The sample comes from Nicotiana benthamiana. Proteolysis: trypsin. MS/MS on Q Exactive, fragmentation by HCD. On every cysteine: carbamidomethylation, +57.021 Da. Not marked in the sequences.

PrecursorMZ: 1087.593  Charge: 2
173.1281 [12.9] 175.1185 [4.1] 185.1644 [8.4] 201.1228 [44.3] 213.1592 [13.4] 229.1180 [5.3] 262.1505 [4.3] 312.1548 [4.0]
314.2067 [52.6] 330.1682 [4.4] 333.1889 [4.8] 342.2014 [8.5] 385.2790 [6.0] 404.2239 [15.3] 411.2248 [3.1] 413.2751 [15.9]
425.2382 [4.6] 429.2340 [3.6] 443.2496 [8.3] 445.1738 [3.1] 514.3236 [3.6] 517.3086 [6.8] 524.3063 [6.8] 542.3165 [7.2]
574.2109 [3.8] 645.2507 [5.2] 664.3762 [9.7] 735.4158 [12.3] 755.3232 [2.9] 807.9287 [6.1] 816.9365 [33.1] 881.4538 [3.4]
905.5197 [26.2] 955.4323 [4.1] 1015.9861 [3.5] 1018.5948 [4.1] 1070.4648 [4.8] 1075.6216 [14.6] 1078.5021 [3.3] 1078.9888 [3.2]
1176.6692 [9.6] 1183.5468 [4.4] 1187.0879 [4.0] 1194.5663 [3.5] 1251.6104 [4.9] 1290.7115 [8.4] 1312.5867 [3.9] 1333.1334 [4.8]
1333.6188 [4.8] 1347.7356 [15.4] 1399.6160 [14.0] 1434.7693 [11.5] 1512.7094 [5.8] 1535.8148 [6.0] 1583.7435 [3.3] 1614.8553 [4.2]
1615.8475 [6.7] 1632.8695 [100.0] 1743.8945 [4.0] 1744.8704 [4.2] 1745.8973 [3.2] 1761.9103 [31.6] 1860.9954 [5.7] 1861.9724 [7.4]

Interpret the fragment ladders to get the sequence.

The neutral mass is 2173.171 Da for the 2+ precursor at m/z 1087.593.

y ions: C-terminus first, starting mass water plus a proton (19.018):
y1 175.1185: +156.1007 = R
y2 262.1505: +87.0320 = S
y3 333.1889: +71.0384 = A
y4 404.2239: +71.0350 = A
y5 517.3086: +113.0847 = L/I
y6 664.3762: +147.0676 = F
y7 735.4158: +71.0396 = A
y9 905.5197: +170.1039 = possibly A + V, or G + L/I (order not shown)
y10 1018.5948: +113.0751 = L/I
y11 1075.6216: +57.0268 = G
y12 1176.6692: +101.0476 = T
y13 1290.7115: +114.0423 = N
y14 1347.7356: +57.0241 = G
y15 1434.7693: +87.0337 = S
y16 1535.8148: +101.0455 = T
y17 1632.8695: +97.0547 = P
y18 1761.9103: +129.0408 = E
Gap from the last y ion to MH+: 412.27 = a gap (residues unknown)

The b ladder begins at 1.007 (a proton) and is read from the N-terminus:
b2 201.1228: +200.1155 = possibly L/I + S, or T + V (order not shown)
b3 314.2067: +113.0839 = L/I
b4 413.2751: +99.0684 = V
b5 542.3165: +129.0414 = E

Sequence with mass gaps: (200.1155 Da)LVEPTSGNTGL(170.1039 Da)AFLAASR. I and L are not distinguished.

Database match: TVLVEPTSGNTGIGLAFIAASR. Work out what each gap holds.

200.1155 Da is TV, whose residues add up to 200.116.
170.1039 Da is GL, whose residues add up to 170.106.
Calculated mass 2173.174 Da; observed 2173.171 Da.

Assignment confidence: 99%
Assignments:
| m/z | ion |
|---|---|
| 173.13 | a2 |
| 175.12 | y1 |
| 185.16 | int VL-CO |
| 201.12 | b2 |
| 213.16 | int VL |
| 229.12 | int VE |
| 262.15 | y2 |
| 314.21 | b3 |
| 333.19 | y3 |
| 342.20 | int LVE |
| 385.28 | a4 |
| 404.22 | y4 |
| 413.28 | b4 |
| 514.32 | a5 |
| 517.31 | y5 |
| 524.31 | b5-H2O |
| 542.32 | b5 |
| 664.38 | y6 |
| 735.42 | y7 |
| 807.93 | y17-H2O^2 |
| 816.94 | y17^2 |
| 881.45 | y18^2 |
| 905.52 | y9 |
| 1018.59 | y10 |
| 1075.62 | y11 |
| 1176.67 | y12 |
| 1290.71 | y13 |
| 1347.74 | y14 |
| 1434.77 | y15 |
| 1535.81 | y16 |
| 1614.86 | y17-H2O |
| 1615.85 | y17-NH3 |
| 1632.87 | y17 |
| 1743.89 | y18-H2O |
| 1744.87 | y18-NH3 |
| 1761.91 | y18 |